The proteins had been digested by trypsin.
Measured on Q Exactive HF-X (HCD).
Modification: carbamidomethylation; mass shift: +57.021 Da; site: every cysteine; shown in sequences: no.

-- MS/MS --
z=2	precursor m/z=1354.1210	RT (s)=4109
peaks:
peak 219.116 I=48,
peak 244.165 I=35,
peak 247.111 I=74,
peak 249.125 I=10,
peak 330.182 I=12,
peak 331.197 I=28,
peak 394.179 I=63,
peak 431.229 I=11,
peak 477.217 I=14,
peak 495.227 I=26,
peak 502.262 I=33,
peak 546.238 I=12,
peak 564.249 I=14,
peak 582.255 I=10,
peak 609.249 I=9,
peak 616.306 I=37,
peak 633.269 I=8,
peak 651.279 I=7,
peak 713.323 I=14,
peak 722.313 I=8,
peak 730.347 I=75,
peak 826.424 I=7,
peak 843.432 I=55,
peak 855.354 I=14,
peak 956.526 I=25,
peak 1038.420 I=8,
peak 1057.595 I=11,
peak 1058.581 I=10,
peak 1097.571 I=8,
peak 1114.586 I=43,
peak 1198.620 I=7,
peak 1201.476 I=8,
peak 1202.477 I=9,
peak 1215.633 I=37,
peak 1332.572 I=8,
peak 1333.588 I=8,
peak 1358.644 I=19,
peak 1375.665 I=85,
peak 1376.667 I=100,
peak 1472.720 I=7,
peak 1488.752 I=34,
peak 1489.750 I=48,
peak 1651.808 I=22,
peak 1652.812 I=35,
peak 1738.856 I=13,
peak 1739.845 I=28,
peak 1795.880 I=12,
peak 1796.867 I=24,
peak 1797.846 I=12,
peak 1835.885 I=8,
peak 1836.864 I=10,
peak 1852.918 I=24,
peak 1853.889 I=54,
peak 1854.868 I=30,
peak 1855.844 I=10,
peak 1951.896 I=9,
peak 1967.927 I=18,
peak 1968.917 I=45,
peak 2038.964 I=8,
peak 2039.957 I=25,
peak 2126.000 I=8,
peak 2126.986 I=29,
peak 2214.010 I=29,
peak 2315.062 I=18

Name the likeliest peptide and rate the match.
* M[+15.9949]VFTSSADGGSYICTGTLLNNGNSPK (0.99)

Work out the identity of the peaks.
  219.116 a2
  244.165 y2
  247.111 b2
  249.125 internal-FT
  330.182 b3-CH4SO
  331.197 y3
  394.179 b3
  431.229 b4-CH4SO
  477.217 b4-H2O
  495.227 b4
  502.262 y5
  564.249 b5-H2O
  582.255 b5
  616.306 y6
  651.279 b6-H2O
  713.323 y7-NH3
  722.313 b7-H2O
  730.347 y7
  843.432 y8
  855.354 b8
  956.526 y9
  1038.420 b11-H2O
  1097.571 y11-NH3
  1114.586 y11
  1198.620 y12-NH3
  1201.476 b12-H2O
  1202.477 b12-H2O M+1
  1215.633 y12
  1332.572 b13
  1358.644 y13-NH3
  1375.665 y13
  1376.667 y13 M+1
  1488.752 y14
  1489.750 y14 M+1
  1651.808 y15
  1652.812 y15 M+1
  1738.856 y16
  1739.845 y16 M+1
  1795.880 y17
  1967.927 y19
  2038.964 y20
  2126.000 y21

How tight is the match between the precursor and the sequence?
The deviation from the calculated m/z of 1354.1205 is +0.3 ppm.

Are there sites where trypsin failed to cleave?
No missed sites.

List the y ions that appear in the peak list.
y2, y3, y5, y6, y7, y8, y9, y11, y12, y13, y14, y15, y16, y17, y19, y20 and y21.

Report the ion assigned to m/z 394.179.
m/z: 394.179 | Ion: b3 | Description: the first 3 residues (MVF), charge 1+